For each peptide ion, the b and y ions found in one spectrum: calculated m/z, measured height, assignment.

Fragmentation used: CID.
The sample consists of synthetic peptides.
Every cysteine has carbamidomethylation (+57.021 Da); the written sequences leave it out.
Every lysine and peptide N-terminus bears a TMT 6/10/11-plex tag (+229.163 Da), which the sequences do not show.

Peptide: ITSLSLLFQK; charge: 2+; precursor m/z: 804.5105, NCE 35
343.2543 [33] (b1)
376.2757 [39] (y1)
444.3019 [22] (b2)
504.3343 [42] (y2)
531.3340 [37] (b3)
633.3870 [1] (y9(2+))
644.4180 [41] (b4)
651.4027 [100] (y3)
731.4501 [56] (b5)
764.4868 [73] (y4)
844.5341 [48] (b6)
877.5709 [35] (y5)
957.6182 [77] (b7)
964.6029 [80] (y6)
1077.6869 [27] (y7)
1104.6866 [28] (b8)
1164.7190 [32] (y8)
1232.7452 [20] (b9)
1265.7666 [77] (y9)

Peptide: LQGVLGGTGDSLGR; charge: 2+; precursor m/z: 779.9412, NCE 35
343.2543 [22] (b1)
345.2245 [2] (y3)
432.2565 [100] (y4)
471.3128 [23] (b2)
528.3343 [22] (b3)
547.2834 [2] (y5)
604.3049 [5] (y6)
627.4027 [48] (b4)
705.3526 [5] (y7)
740.4868 [48] (b5)
762.3741 [22] (y8)
797.5082 [13] (b6)
819.3955 [40] (y9)
854.5297 [10] (b7)
932.4796 [39] (y10)
955.5774 [8] (b8)
1012.5989 [4] (b9)
1031.5480 [10] (y11)
1088.5695 [34] (y12)
1127.6259 [100] (b10)
1214.6578 [8] (b11)
1216.6281 [27] (y13)
1327.7419 [6] (b12)
1384.7633 [8] (b13)

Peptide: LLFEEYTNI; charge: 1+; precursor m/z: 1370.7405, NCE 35
456.3383 [14] (b2)
603.4067 [22] (b3)
732.4493 [51] (b4)
861.4919 [95] (b5)
1024.5553 [100] (b6)
1028.4935 [2] (y8)
1125.6029 [80] (b7)
1239.6459 [75] (b8)

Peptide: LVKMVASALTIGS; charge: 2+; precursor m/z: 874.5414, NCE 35
550.8669 [9] (b6(2+))
594.3829 [13] (b7(2+))
629.9015 [30] (b8(2+))
686.4435 [74] (b9(2+))
736.9674 [100] (b10(2+))
793.5094 [9] (b11(2+))
799.5806 [6] (b3)
818.4618 [17] (y9)
822.0201 [64] (b12(2+))
930.6211 [1] (b4)
1029.6895 [4] (b5)
1100.7266 [6] (b6)
1187.7587 [3] (b7)
1258.7958 [3] (b8)
1371.8798 [6] (b9)

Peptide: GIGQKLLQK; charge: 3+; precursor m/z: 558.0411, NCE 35
287.1917 [18] (b1)
376.2757 [39] (y1)
400.2757 [20] (b2)
457.2972 [25] (b3)
471.8105 [78] (b5(2+))
504.3343 [56] (y2)
528.3525 [93] (b6(2+))
544.3838 [24] (y5(2+))
585.3558 [100] (b4)
608.4131 [11] (y6(2+))
617.4184 [47] (y3)
636.9238 [76] (y7(2+))
648.9238 [74] (b8(2+))
693.4659 [27] (y8(2+))
730.5024 [29] (y4)
942.6136 [2] (b5)
1055.6978 [3] (b6)
1087.7604 [1] (y5)
1168.7819 [5] (b7)

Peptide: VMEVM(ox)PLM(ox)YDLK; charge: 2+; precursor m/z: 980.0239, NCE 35
329.2386 [14] (b1)
376.2757 [20] (y1)
460.2791 [10] (b2)
489.3598 [100] (y2)
562.8148 [1] (y7(2+))
589.3217 [38] (b3)
604.3867 [12] (y3)
636.3325 [2] (y8(2+))
688.3901 [45] (b4)
767.4501 [17] (y4)
815.9083 [2] (y11(2+))
835.4255 [66] (b5)
914.4855 [9] (y5)
932.4783 [3] (b6)
1027.5696 [3] (y6)
1045.5624 [9] (b7)
1124.6223 [66] (y7)
1192.5978 [10] (b8)
1271.6577 [14] (y8)
1355.6610 [6] (b9)
1370.7261 [9] (y9)
1470.6880 [33] (b10)
1499.7687 [4] (y10)
1583.7721 [7] (b11)
1630.8092 [8] (y11)

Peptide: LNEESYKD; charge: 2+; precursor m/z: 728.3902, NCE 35
343.2543 [13] (b1)
457.2972 [11] (b2)
491.3027 [10] (y2)
557.2667 [1] (y7(2+))
586.3398 [26] (b3)
654.3660 [13] (y3)
661.8715 [100] (b7(2+))
715.3824 [23] (b4)
741.3980 [27] (y4)
802.4144 [7] (b5)
870.4406 [21] (y5)
965.4777 [10] (b6)
999.4832 [9] (y6)
1113.5261 [26] (y7)

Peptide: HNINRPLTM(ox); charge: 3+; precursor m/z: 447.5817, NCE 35
166.0532 [21] (y1)
184.1182 [3] (b1(2+))
241.1397 [54] (b2(2+))
267.1009 [20] (y2)
297.6817 [57] (b3(2+))
354.7032 [16] (b4(2+))
367.2291 [39] (b1)
374.1945 [2] (y6(2+))
430.7366 [16] (y7(2+))
432.7537 [62] (b5(2+))
477.2378 [15] (y4)
481.2720 [43] (b2)
487.7580 [5] (y8(2+))
537.8221 [49] (b7(2+))
588.3459 [84] (b8(2+))
594.3561 [5] (b3)
633.3389 [16] (y5)
747.3818 [100] (y6)
860.4658 [5] (y7)

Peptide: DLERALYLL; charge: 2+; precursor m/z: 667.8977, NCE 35
245.1860 [4] (y2)
345.1971 [19] (b1)
372.2161 [13] (b4(2+))
407.7346 [10] (b5(2+))
458.2812 [6] (b2)
464.2767 [18] (b6(2+))
545.8083 [83] (b7(2+))
587.3238 [22] (b3)
592.3705 [3] (y5)
602.3504 [100] (b8(2+))
743.4249 [3] (b4)
748.4716 [21] (y6)
814.4620 [2] (b5)
877.5142 [8] (y7)
927.5461 [8] (b6)
990.5983 [31] (y8)
1090.6094 [17] (b7)
1203.6935 [3] (b8)

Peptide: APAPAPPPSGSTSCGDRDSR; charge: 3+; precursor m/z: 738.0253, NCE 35
262.1510 [15] (y2)
267.1432 [2] (y4(2+))
301.2073 [9] (b1)
469.2972 [4] (b3)
637.3871 [12] (b5)
691.2917 [1] (y13(2+))
705.3275 [7] (y6)
788.3444 [8] (y15(2+))
872.3894 [8] (y17(2+))
907.9080 [1] (y18(2+))
956.4343 [47] (y19(2+))
975.9625 [100] (b18(2+))
1019.4785 [2] (b19(2+))
1679.7897 [2] (b16)

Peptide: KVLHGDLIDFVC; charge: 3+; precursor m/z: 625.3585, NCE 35
179.0485 [5] (y1)
278.1169 [6] (y2)
425.1853 [2] (y3)
468.8234 [1] (b4(2+))
540.2123 [2] (y4)
554.8476 [2] (b6(2+))
611.3896 [2] (b7(2+))
667.9316 [10] (b8(2+))
725.4451 [25] (b9(2+))
798.9793 [50] (b10(2+))
799.5806 [66] (b3)
848.5135 [100] (b11(2+))

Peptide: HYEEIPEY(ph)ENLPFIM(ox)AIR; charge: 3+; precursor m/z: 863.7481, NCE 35
330.1712 [2] (b3(2+))
359.2401 [3] (y3)
367.2291 [2] (b1)
394.6924 [1] (b4(2+))
432.2440 [10] (y7(2+))
451.2345 [2] (b5(2+))
488.7860 [3] (y8(2+))
499.7609 [1] (b6(2+))
506.2755 [7] (y4)
530.2924 [3] (b2)
545.8075 [2] (y9(2+))
564.2822 [4] (b7(2+))
610.3288 [2] (y10(2+))
619.3596 [7] (y5)
659.3350 [7] (b3)
685.7970 [6] (b8(2+))
731.8436 [3] (y11(2+))
750.3183 [19] (b9(2+))
766.4280 [5] (y6)
788.3776 [18] (b4)
796.3649 [2] (y12(2+))
807.3398 [74] (b10(2+))
844.8913 [100] (y13(2+))
901.4617 [96] (b5)
912.4081 [5] (b12(2+))
976.5648 [8] (y8)
985.9424 [8] (b13(2+))
998.5145 [4] (b6)
1030.4760 [2] (y16(2+))
1042.4844 [7] (b14(2+))
1090.6078 [6] (y9)
1112.0076 [2] (y17(2+))
1116.0021 [5] (b15(2+))
1127.5570 [5] (b7)
1151.5206 [5] (b16(2+))
1208.0627 [15] (b17(2+))
1219.6504 [5] (y10)
1370.5867 [2] (b8)
1462.6801 [1] (y11)
1499.6293 [2] (b9)
1613.6722 [1] (b10)
1688.7754 [1] (y13)
1726.7563 [4] (b11)

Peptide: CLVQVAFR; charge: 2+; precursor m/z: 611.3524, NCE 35
175.1190 [15] (y1)
246.6501 [5] (y4(2+))
322.1874 [15] (y2)
360.2136 [5] (y6(2+))
390.2009 [70] (b1)
393.2245 [20] (y3)
416.7556 [5] (y7(2+))
492.2929 [25] (y4)
503.2849 [85] (b2)
620.3515 [40] (y5)
719.4199 [60] (y6)
730.4119 [85] (b4)
829.4803 [90] (b5)
832.5040 [75] (y7)
900.5175 [100] (b6)
1047.5858 [70] (b7)

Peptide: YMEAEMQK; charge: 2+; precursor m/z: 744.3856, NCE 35
376.2757 [41] (y1)
393.2336 [60] (b1)
504.3343 [31] (y2)
524.2740 [39] (b2)
635.3748 [90] (y3)
653.3166 [99] (b3)
724.3537 [36] (b4)
764.4174 [38] (y4)
835.4545 [100] (y5)
853.3963 [90] (b5)
964.4971 [51] (y6)
984.4368 [36] (b6)
1095.5376 [86] (y7)
1112.4954 [33] (b7)